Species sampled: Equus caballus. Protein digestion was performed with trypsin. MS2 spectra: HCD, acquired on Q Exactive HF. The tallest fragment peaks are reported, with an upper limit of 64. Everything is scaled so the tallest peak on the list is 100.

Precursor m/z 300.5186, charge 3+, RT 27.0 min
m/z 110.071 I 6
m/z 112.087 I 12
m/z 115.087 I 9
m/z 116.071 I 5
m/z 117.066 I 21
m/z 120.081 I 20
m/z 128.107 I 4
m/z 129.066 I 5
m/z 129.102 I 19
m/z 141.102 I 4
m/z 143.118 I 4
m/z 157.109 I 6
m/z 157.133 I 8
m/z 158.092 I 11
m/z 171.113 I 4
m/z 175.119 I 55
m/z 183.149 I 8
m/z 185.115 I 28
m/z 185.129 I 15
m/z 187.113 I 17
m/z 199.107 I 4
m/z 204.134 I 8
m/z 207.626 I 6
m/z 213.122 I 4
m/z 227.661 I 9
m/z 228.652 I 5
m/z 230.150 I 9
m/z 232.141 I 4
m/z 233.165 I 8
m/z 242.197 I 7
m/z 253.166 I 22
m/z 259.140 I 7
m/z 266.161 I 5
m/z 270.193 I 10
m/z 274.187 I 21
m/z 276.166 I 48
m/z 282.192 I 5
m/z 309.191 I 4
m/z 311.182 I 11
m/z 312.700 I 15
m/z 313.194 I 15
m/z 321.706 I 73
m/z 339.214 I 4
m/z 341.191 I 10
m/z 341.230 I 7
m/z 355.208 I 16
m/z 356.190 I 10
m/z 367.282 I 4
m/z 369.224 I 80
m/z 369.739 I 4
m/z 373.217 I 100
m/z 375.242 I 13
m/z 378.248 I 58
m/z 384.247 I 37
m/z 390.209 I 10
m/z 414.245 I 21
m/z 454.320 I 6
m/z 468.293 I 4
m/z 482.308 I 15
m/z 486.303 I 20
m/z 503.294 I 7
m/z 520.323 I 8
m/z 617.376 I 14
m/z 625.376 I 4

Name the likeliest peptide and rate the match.
[Carbamidomethyl]-SLRLPTR
Estimated confidence: fairly confident, 90%

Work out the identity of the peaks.
175.119	y1
276.166	y2
373.217	y3
187.113	y3++
486.303	y4
321.706	y5++
378.248	y6++
414.245	b3
207.626	b3++
157.109	y1-H2O
158.092	y1-NH3
259.140	y2-NH3
355.208	y3-H2O
356.190	y3-NH3
468.293	y4-H2O
625.376	y5-NH3
313.194	y5-NH3++
117.066	a1
230.150	a2
171.113	internal PT-CO
199.107	internal PT
242.197	internal LR-CO
270.193	internal LR
112.087	imm(R-NH3)